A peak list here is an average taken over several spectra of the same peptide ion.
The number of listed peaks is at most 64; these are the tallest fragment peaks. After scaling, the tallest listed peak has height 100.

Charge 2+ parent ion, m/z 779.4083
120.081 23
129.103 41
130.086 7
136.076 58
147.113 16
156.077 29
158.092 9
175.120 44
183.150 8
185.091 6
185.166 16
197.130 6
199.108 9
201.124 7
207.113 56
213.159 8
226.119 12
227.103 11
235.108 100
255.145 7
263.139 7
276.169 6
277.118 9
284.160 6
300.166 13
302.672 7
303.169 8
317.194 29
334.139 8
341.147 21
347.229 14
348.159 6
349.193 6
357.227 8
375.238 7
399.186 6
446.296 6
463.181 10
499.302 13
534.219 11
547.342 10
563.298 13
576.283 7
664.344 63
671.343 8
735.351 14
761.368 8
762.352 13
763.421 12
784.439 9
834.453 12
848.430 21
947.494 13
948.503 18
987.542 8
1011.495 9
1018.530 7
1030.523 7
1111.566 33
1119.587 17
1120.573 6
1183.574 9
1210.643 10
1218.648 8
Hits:
- KFVTAYLGDAGM(ox)LR, probability 0.98
PTMs: oxidation on M12
Share of listed intensity explained: 30%
Protein's organism: Escherichia coli
Order not fixed by the main ion series: K1-F2, T4-A5, G8-D9, A10-L13
Annotated peaks: 136.076 is immonium Y | 175.120 is y1 | 120.081 is immonium F | 848.430 is y8 | 1119.587 is y11-64 | 735.351 is y7 | 563.298 is y5 | 947.494 is y9-64 | 499.302 is y5-64 | 784.439 is y8-64 | 1183.574 is y11 | 1011.495 is y9 | 158.092 is y1-17 | 1218.648 is y12-64 | 357.227 is b3-18 | 671.343 is y7-64 | 1018.530 is y10-64 | 375.238 is b3 | 276.169 is b2 | 1120.573 is y11-64 iso1

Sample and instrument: The sample was obtained from Escherichia coli. MS/MS fragmentation: HCD.